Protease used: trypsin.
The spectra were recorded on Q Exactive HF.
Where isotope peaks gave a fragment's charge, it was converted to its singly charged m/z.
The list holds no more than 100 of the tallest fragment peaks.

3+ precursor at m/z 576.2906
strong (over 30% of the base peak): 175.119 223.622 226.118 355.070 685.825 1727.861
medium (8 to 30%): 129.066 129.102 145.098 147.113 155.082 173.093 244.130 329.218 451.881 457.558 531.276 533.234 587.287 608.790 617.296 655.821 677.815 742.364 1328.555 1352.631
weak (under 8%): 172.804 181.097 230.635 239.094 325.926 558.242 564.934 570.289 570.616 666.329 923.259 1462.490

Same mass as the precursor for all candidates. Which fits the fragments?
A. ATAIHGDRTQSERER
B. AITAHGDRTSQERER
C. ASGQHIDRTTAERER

A
Totals of matched b and y ions: 9 for A, 6 for B and 2 for C.

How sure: confident, 99%
Fragment ions: 145.098: a2; 155.082: b2-H2O; 173.093: b2; 175.119: y1; 226.118: b3-H2O; 230.635: y3 2+; 244.130: b3; 531.276: y8 2+; 570.289: parent-H2O 3+; 570.616: parent-NH3 3+; 608.790: y10-NH3 2+; 617.296: y10 2+; 666.329: b7; 685.825: y11 2+; 742.364: y12 2+; 1352.631: y11-H2O